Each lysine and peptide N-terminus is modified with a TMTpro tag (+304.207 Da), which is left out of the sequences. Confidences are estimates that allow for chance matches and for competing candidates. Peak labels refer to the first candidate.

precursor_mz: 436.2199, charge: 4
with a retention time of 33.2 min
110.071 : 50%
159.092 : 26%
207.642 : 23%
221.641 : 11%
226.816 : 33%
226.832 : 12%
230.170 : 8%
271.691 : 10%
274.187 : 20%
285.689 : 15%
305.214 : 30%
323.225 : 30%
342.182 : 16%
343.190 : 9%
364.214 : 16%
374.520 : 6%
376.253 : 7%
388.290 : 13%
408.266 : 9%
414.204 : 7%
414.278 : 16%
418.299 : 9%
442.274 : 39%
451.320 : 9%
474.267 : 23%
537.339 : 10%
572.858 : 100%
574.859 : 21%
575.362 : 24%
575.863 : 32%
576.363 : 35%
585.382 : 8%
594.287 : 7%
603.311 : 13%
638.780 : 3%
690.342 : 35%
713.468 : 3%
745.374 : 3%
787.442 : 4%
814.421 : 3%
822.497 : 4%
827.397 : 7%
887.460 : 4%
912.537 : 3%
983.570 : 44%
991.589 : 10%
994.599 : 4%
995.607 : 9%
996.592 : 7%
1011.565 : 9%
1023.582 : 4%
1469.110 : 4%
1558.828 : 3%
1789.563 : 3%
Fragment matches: 110.071 is H immonium | 159.092 is W immonium | 221.641 is b1 2+ | 274.187 is y2 | 305.214 is tag ion | 343.190 is b3 2+ | 414.204 is y7 2+ | 414.278 is a1 | 442.274 is b1 | 474.267 is y4 | 603.311 is y5 | 690.342 is y6 | 814.421 is b4 | 827.397 is y7
Top candidate: HWGETHSEAEVR, probability 99%
Elemental formula: C69[13C]7H113N21[15N]2O24
Error: +0.0 ppm
Share of listed intensity explained: 34%
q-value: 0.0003
Observed mass: 1740.850 Da

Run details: Proteins were proteolysed with trypsin. Instrument of acquisition: Orbitrap Fusion Lumos.